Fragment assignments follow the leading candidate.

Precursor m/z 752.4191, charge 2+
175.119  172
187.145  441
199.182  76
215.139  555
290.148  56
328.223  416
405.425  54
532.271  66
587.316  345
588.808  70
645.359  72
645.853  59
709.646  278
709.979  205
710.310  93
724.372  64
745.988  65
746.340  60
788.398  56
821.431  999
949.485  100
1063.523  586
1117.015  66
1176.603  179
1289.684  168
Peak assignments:
y1+ +R	175.119
y2+ +D	290.148
y5+ +PSI	587.316
y6+ +H	724.372
y7+ +P	821.431
y8+ +Q	949.485
y9+ +N	1063.523
y9++	532.271
y10+ +I	1176.603
y10++	588.808
y11+ +L	1289.684
y11++	645.359
b2+ +TI	215.139
b3+ +L	328.223
a2+	187.145
Likeliest peptide: TILINQPHPSIDR
Conf.: 99%
Close rivals: -
Modifications: none; Elemental formula: C66H110N20O20; Precursor error: +2.1 ppm; Explained intensity: 81%; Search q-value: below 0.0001; Protein's organism: Brucella abortus; Neutral mass: 1502.824 Da; Order taken from the database: T1-I2, P9-I11

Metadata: The sample was taken from Brucella abortus. Sample details: strain: 104-M; material: cells. The proteins were cleaved with trypsin. What were the spectra measured on? Q Exactive.